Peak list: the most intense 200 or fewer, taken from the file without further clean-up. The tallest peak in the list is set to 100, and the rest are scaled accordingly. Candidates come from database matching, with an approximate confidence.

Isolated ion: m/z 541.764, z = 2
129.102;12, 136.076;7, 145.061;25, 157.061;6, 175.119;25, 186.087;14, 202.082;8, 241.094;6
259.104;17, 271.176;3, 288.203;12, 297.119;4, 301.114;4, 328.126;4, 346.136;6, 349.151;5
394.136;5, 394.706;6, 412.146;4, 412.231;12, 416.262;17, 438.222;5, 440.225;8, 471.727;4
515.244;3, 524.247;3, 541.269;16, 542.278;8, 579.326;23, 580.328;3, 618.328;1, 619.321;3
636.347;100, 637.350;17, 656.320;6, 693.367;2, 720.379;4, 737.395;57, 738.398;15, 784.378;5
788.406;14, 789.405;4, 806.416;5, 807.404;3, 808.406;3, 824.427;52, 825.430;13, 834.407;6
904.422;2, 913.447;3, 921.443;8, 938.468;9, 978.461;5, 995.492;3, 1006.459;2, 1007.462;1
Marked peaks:
175.119  y1
288.203  y2
416.262  y3
579.326  y4
636.347  y5
737.395  y6
824.427  y7
938.468  y8
995.492  y9
145.061  b2
259.104  b3
346.136  b4
271.176  y2-NH3
619.321  y5-NH3
806.416  y7-H2O
807.404  y7-NH3
921.443  y8-NH3
978.461  y9-NH3
241.094  b3-H2O
328.126  b4-H2O
202.082  int. NS
349.151  int. GYQ
136.076  imm(Y)
580.328  y4 isotope
637.350  y5 isotope
738.398  y6 isotope
808.406  y7-NH3 isotope
825.430  y7 isotope
First choice: SGNSTGYQIR
P(correct): 0.99
Monoisotopic mass: 1081.5152 Da | Matched intensity: 74% | Bonds covered: 9 of 9 | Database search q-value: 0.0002 | Source protein: ATP-dependent DNA/RNA helicase DHX36 (DHX36, Q9H2U1) | Position in protein: 286-295 | Protein's organism: Homo sapiens | Observed mass: 1081.513 Da | Specificity: one end was not made by the enzyme | Residues whose order the peaks leave open: none

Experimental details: The sample analysed here came from Homo sapiens. Experimental condition: strain: MDA-MB-231; material: cell lysate; extract: RNA pull-down with biotinylated antisense probe, on-bead tryptic digest. Digested with trypsin. Instrument used: Orbitrap Exploris 480. Fragmentation used: HCD.